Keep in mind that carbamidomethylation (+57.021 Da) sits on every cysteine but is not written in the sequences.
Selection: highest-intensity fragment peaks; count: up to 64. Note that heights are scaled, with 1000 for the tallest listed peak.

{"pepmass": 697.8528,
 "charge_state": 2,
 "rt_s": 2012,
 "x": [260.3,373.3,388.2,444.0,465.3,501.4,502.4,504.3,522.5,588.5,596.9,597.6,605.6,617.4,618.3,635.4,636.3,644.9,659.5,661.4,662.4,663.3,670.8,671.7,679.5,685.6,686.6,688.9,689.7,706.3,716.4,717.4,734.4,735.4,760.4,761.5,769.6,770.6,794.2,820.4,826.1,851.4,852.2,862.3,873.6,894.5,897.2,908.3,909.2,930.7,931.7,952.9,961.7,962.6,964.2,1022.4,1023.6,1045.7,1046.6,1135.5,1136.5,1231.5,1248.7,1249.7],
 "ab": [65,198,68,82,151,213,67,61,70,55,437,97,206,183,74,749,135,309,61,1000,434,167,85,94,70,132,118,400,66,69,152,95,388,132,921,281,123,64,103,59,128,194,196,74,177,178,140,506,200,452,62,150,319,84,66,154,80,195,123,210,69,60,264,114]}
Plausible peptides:
  SDFDGLVCGALLK	confident
Modified residues: only the fixed ones
Elemental formula: C61H99N15O20S
Calculated mass: 1393.6912 Da
Bond coverage: 10 of 12
Residues whose order the peaks leave open: S1-D2, G9-A10
Interpreted peaks:
* 260.3 = y2
* 373.3 = y3
* 465.3 = b4
* 501.4 = y5
* 502.4 = y5 13C
* 504.3 = b5-18
* 522.5 = b5
* 596.9 = y11^2+
* 617.4 = b6-18
* 618.3 = b6-18 13C
* 635.4 = b6
* 636.3 = b6 13C
* 661.4 = y6
* 662.4 = y6 13C
* 688.9 = precursor-18^2+
* 716.4 = b7-18
* 734.4 = b7
* 735.4 = b7 13C
* 760.4 = y7
* 761.5 = y7 13C
* 873.6 = y8
* 894.5 = b8
* 930.7 = y9
* 931.7 = y9 13C
* 1022.4 = b10
* 1023.6 = b10 13C
* 1045.7 = y10
* 1046.6 = y10 13C
* 1135.5 = b11
* 1136.5 = b11 13C
* 1248.7 = b12
* 1249.7 = b12 13C

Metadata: Taxonomy: Eubacterium limosum. Recorded for this sample: strain: ATCC 8486; genome: CP019962.1; material: cells; treatment: gamma-butyrobetaine as growth substrate; dose: 50 mM; medium: defined anaerobic low salt medium. Proteins were subjected to digestion with trypsin. Spectra were acquired on Orbitrap Fusion. MS2 resolution: low (0.5 m/z tolerance).